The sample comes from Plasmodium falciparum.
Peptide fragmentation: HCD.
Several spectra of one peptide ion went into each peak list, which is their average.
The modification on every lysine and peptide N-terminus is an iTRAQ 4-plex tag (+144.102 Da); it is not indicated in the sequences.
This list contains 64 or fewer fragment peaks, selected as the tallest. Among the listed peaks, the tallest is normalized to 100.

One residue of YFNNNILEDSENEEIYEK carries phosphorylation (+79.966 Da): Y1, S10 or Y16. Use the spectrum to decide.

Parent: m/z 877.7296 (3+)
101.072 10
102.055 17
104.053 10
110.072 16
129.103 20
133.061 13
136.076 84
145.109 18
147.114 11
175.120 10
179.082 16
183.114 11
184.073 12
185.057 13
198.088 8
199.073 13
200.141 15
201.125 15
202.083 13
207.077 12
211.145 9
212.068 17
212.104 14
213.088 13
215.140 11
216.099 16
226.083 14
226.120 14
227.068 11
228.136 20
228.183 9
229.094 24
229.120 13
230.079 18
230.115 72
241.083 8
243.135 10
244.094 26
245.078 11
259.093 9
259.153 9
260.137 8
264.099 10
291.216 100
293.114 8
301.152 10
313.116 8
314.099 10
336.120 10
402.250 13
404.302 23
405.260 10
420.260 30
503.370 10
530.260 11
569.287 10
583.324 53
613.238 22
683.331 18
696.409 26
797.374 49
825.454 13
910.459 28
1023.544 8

The peptide is YFNNNILEDS[+79.9663]ENEEIYEK, with the modification on S10. Agreement with y3 at 583.324, y4 at 696.409 and y5 at 825.454 is found for S10 but not for Y16. Ion(s) b4 at 683.331, b5 at 797.374 and b6 at 910.459: match for S10, no match for Y1.

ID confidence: 0.99
Interpreted peaks: 102.055 [imm. E] | 136.076 [imm. Y] | 145.109 [whole tag] | 291.216 [y1] | 402.250 [y2-18] | 420.260 [y2] | 569.287 [b3] | 583.324 [y3] | 683.331 [b4] | 696.409 [y4] | 797.374 [b5] | 825.454 [y5] | 910.459 [b6] | 1023.544 [b7]